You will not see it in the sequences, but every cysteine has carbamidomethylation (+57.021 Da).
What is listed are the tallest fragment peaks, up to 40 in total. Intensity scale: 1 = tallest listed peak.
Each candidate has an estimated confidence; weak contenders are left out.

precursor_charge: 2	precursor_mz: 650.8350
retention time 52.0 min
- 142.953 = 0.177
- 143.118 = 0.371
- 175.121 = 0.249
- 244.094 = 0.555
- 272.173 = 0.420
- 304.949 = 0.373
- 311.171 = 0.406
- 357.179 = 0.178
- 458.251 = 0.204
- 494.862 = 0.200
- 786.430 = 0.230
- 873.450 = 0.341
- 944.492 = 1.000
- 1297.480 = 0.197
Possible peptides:
* ADGIASNTLWPR (confidence 0.99)
Modifications: none | Monoisotopic mass: 1299.6571 Da | Mass error: -1.3 ppm | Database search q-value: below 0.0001 | Measured neutral mass: 1299.655 Da | Residues the ladder does not order: A1-G3, N7-L9
Interpreted peaks:
944.492 → y8
244.094 → b3
272.173 → y2
873.450 → y7
175.121 → y1
786.430 → y6
458.251 → y3
357.179 → b4

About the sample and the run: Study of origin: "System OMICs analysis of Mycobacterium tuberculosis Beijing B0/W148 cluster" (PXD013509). The sample under study is from Mycobacterium tuberculosis. Recorded for this sample: material: cells; medium: Middlebrook 7H9 with OADC; extract: whole-cell lysate, in-gel trypsin digest. Digest: trypsin. Tandem mass spectra were obtained on Q Exactive.